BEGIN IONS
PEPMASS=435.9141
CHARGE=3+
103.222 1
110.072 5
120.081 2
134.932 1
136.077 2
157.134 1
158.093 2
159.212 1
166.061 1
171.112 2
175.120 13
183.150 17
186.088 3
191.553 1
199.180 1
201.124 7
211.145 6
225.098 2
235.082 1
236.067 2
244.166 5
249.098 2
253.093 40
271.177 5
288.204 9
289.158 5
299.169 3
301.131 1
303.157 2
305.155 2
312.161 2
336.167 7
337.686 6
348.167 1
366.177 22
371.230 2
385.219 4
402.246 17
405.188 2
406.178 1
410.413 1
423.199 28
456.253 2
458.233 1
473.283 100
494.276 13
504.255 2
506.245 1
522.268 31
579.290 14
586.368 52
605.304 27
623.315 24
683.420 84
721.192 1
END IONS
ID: DHIGVTPLANLR - very strong, 99%
PTMs: none; Monoisotopic mass: 1304.7201 Da; Precursor error: +0.3 ppm; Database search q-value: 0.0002; From protein: GB1/RHD3-type G domain-containing protein (SEY1, A0A8S8ZF01); Order not fixed by the main ion series: D1-H2
Labelled peaks:
imm H: 110.072
y1-NH3: 158.093
int(IG): 171.112
y1: 175.120
int(PL-CO): 183.150
int(AN): 186.088
int(VT): 201.124
int(PL): 211.145
a2: 225.098
b2-H2O: 235.082
b2: 253.093
y2-NH3: 271.177
y2: 288.204
int(LAN): 299.169
b6-H2O++: 303.157
b6++: 312.161
b3-H2O: 348.167
b3: 366.177
int(IGVT): 371.230
y3-NH3: 385.219
y3: 402.246
b4-H2O: 405.188
b4: 423.199
y4-NH3: 456.253
y4: 473.283
a5: 494.276
b5-H2O: 504.255
b5: 522.268
y5: 586.368
b6-H2O: 605.304
b6: 623.315
y6: 683.420

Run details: This sample is of Sordaria macrospora origin. Sample details: material: mycelium; medium: biomalt maize medium (BMM), liquid; time: 3 days growth; extract: anti-TagRFP-T pulldown, in-gel tryptic digest. Digestion enzyme: trypsin. The instrument used was Q Exactive HF. Charge deconvolution was applied to those fragments whose charge was readable.